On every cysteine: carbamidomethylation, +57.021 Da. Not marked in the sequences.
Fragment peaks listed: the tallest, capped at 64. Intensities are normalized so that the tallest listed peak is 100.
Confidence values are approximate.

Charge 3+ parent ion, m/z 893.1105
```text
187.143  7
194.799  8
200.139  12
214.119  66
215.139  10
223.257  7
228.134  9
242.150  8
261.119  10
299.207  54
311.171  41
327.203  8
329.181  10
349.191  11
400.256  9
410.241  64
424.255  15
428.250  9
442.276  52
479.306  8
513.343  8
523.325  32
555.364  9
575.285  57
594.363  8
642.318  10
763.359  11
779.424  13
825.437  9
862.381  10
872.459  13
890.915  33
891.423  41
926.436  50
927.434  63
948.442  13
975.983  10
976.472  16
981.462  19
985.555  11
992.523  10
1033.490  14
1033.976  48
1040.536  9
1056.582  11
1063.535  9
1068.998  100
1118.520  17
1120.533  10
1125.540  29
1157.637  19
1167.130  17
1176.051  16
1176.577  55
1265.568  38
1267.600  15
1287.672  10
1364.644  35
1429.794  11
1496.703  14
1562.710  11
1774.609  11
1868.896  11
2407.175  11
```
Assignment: VGGLTIADVAGEVMVFHGMAFPEMAK
How sure: 99%
Modified residues: none
Chemical formula: C120H189N29O34S3
Calculated monoisotopic mass: 2676.3114 Da
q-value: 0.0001
From protein: Ferredoxin-dependent glutamate synthase 2 (gltS, P55038)
Location: 789-814
Neutral mass: 2676.310 Da
Order taken from the database: V1-G3, G11-M14, G18-F21, P22-E23, M24-K26
Assignments: y20++ 1068.998 | b3 214.119 | b5-H2O 410.241 | y5 575.285 | a4 299.207 | y17++ 926.436 | y16++ isotope 891.423 | y11 1265.568 | y12 1364.644 | y16++ 890.915 | b6-H2O 523.325 | y21++ 1125.540 | y9 981.462 | y10 1118.520 | y22++ 1176.051 | y19++ 1033.490 | y2-H2O 200.139 | y3 349.191 | GGLT internal 329.181 | y18++ 975.983 | LT internal 215.139 | b5 428.250 | GGL internal 228.134 | a5 400.256 | b7-H2O 594.363 | b4 327.203 | LT-CO internal 187.143

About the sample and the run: Origin (species): Synechocystis sp. PCC 6803 substr. GT-S. The study aims to model the structure of the cyanobacterial phycobilisome core and its coupling to the photosystems. Isolated phycobilisome core preparations were cross-linked with an isotope-coded cross-linker, and the cross-links were identified by mass spectrometry. The cross-link restraints were combined with homology modeling. The protease used was trypsin. Source instrument: Q Exactive HF.